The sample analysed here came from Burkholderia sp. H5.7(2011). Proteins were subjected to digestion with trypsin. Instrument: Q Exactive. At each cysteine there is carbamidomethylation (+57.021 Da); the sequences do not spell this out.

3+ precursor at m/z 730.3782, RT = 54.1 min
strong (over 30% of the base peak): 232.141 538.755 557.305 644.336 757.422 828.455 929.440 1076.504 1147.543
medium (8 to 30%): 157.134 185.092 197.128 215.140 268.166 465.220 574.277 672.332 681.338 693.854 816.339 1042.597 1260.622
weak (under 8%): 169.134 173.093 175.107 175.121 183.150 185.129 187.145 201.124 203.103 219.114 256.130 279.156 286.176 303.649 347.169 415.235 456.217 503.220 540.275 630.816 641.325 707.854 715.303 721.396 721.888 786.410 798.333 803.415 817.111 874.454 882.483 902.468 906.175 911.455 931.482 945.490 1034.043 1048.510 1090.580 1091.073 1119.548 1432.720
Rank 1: (carb)-SDTRPDTLFALTALSPIDGR
Confidence: 0.50
Runners-up: none of these 0.50
Observed mass: 2188.113 Da
Ions assigned:
| m/z | ion |
|---|---|
| 157.134 | int(AL-CO) |
| 173.093 | int(TA) |
| 175.121 | y1 |
| 185.092 | int(SP) |
| 185.129 | int(AL) |
| 187.145 | int(TL-CO) |
| 197.128 | int(TL-H2O) |
| 201.124 | int(LS) |
| 215.140 | int(TL) |
| 219.114 | int(FA) |
| 232.141 | y2 |
| 268.166 | int(ALT-H2O) |
| 279.156 | y5++ |
| 286.176 | int(ALT) |
| 347.169 | y3 |
| 456.217 | b8-H2O++ |
| 465.220 | b8++ |
| 503.220 | b4 |
| 538.755 | b9++ |
| 540.275 | y5-NH3 |
| 557.305 | y5 |
| 574.277 | b10++ |
| 630.816 | b11++ |
| 644.336 | y6 |
| 672.332 | b12-H2O++ |
| 681.338 | b12++ |
| 707.854 | b13-H2O++ |
| 715.303 | b6 |
| 757.422 | y7 |
| 798.333 | b7-H2O |
| 816.339 | b7 |
| 828.455 | y8 |
| 929.440 | b8 |
| 1042.597 | y10 |
| 1048.510 | a9 |
| 1076.504 | b9 |
| 1119.548 | a10 |
| 1147.543 | b10 |
| 1260.622 | b11 |
| 1432.720 | b13 |